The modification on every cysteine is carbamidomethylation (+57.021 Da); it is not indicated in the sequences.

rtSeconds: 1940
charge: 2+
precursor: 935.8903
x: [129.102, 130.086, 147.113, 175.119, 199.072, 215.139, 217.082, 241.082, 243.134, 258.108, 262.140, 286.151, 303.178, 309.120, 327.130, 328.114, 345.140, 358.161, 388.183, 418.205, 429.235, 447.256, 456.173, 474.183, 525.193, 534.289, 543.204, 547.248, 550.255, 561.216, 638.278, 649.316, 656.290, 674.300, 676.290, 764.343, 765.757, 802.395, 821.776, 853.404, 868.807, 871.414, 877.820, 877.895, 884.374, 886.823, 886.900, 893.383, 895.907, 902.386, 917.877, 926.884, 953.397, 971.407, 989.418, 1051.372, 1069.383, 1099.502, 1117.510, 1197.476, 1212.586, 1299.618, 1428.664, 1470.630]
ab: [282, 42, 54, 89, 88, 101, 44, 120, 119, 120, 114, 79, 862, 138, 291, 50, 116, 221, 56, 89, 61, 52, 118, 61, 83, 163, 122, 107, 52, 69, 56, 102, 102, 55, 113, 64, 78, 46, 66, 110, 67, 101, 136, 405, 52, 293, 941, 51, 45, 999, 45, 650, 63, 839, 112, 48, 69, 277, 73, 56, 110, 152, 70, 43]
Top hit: ESQESLKS[+79.9663]PEEEDQR - 99%
Modified residues: phosphorylation on S8 | Chemical formula: C71H116N21O36P | Calculated mass: 1869.7629 Da | Precursor error: +1.7 ppm | Intensity explained: 68% | Backbone bonds with an ion: 12 of 14 | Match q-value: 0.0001 | From protein: Nestin (Nes, Q6P5H2) | Location: 812-826 | Protein's organism: Mus musculus | Observed mass: 1869.766 Da | Residues the ladder does not order: E1-S2, P9-E10
Peak labels: 175.12 = y1 | 199.07 = b2-H2O | 217.08 = b2 | 258.11 = int QE | 286.15 = y2-NH3 | 303.18 = y2 | 327.13 = b3-H2O | 328.11 = b3-NH3 | 345.14 = b3 | 418.21 = y3 | 456.17 = b4-H2O | 474.18 = b4 | 543.20 = b5-H2O | 547.25 = y4 | 550.26 = y9-H3PO4^2+ | 561.22 = b5 | 656.29 = b6-H2O | 674.30 = b6 | 676.29 = y5 | 802.40 = b7 | 871.41 = b8-H3PO4 | 884.37 = y7-H2O | 886.90 = precursor-H3PO4^2+ | 902.39 = y7 | 926.88 = precursor-H2O^2+ | 971.41 = y8-H3PO4 | 1051.37 = y8-H2O | 1069.38 = y8 | 1099.50 = y9-H3PO4 | 1197.48 = y9 | 1212.59 = y10-H3PO4 | 1299.62 = y11-H3PO4 | 1428.66 = y12-H3PO4 | 1470.63 = b13-H3PO4

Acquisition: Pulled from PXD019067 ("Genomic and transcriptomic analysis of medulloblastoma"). The material is from Mus musculus. Sample details: material: cerebellar neural progenitor cells (primary culture); extract: phosphopeptides. Cleavage enzyme: trypsin. The instrument was LTQ Orbitrap Elite.